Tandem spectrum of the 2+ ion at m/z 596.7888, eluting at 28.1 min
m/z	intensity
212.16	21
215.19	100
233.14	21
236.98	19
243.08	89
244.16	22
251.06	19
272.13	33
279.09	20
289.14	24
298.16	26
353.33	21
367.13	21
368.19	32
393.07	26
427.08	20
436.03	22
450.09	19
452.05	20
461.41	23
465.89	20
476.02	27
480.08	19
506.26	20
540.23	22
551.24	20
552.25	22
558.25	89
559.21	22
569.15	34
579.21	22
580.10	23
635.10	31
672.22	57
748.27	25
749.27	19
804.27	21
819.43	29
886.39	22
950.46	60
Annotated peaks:
| m/z | ion |
|---|---|
| 461.41 | y5+ |
| 558.25 | y6+ |
| 672.22 | y7+ |
| 819.43 | y8+ |
| 950.46 | y9+ |
| 476.02 | y9++ |
| 243.08 | b2+ |
| 635.10 | b5+ |
| 215.19 | a2+ |
| 540.23 | y10++ or y6-H2O+ |
| 559.21 | y6+ M+1 |
Rank 1: LEMM[Oxidation]NPGGSIK
Conf.: 95%
Formula: C49H85N13O17S2; Bond coverage: 5 of 10; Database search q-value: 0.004; Protein: O-acetylserine dependent cystathionine beta-synthase (mccA, O05393); Protein positions: 34-44; Species: Bacillus subtilis; Neutral mass: 1191.563 Da; Residues the ladder does not order: L1-E2, G7-K11

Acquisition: The sample material stems from Bacillus subtilis subsp. subtilis NCIB 3610 = ATCC 6051 = DSM 10. Recorded for this sample: strain: NCIB 3610; material: pellicle biofilm cells; time: 28 h. Proteins were digested with trypsin. Precursors were fragmented using HCD. Fragments were measured at unit resolution, so match them within 0.5 m/z.